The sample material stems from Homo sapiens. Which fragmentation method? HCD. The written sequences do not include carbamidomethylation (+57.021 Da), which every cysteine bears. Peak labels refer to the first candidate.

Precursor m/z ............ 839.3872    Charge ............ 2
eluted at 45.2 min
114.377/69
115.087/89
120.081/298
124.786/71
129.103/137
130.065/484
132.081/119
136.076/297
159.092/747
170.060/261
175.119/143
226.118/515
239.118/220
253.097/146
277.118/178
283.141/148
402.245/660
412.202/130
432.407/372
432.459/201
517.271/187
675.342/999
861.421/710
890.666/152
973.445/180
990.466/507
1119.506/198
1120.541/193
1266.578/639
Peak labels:
120.081 Imm-F
159.092 Imm-W
175.119 y1
226.118 internal PQ
277.118 internal FE
402.245 y3
412.202 b3
517.271 y4
675.342 y6
861.421 y7
973.445 y8-NH3
990.466 y8
1119.506 y9
1266.578 y10
Best match: WPQFEEWSADLNR
Confidence: firm, 99%
Modifications: none
Molecular formula: C77H104N20O23
Explained intensity: 67%
Bond coverage: 8 of 12
From protein: Protein kinase C and casein kinase substrate in neurons protein 2 (PACSIN2, Q9UNF0)
Position in protein: 298-310
Protein's organism: Homo sapiens
Measured neutral mass: 1676.760 Da